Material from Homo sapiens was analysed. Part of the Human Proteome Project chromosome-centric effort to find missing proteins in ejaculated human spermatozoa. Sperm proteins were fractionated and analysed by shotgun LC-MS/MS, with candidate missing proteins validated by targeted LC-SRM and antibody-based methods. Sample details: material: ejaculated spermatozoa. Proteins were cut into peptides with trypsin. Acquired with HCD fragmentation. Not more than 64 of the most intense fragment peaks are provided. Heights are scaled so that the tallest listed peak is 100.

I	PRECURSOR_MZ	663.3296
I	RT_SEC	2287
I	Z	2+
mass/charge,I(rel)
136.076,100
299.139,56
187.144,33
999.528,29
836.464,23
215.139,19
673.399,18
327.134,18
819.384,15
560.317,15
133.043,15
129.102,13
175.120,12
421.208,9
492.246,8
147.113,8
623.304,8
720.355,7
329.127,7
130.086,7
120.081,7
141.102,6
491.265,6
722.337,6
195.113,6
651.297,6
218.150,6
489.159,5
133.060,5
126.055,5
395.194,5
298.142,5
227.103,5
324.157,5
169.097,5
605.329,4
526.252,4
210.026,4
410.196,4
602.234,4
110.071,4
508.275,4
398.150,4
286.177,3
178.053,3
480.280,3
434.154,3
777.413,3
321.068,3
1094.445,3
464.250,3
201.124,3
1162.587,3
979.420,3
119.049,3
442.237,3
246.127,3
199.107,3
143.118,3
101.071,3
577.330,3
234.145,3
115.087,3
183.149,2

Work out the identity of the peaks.
175.120 = y1, 560.317 = y5, 673.399 = y6, 836.464 = y7, 999.528 = y8, 1162.587 = y9, 327.134 = b2, 442.237 = y4-NH3, 491.265 = y8-H2O++, 299.139 = a2, 492.246 = YLTN internal, 136.076 = imm(Y)

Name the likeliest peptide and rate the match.
YYYYLTNGIR - near certain, 99%
Further peaks fit a co-eluting peptide: TLAPPPEALDC[Carbamidomethyl]PAC[Carbamidomethyl]C[Carbamidomethyl]LAK, charge 3, m/z 661.98; its peaks: 147.113 = y1, 215.139 = b2, 218.150 = y2, 286.177 = b3, 480.280 = b5, 651.297 = y5, 722.337 = y6, 777.413 = b8, 819.384 = y7, 979.420 = y8, 1094.445 = y9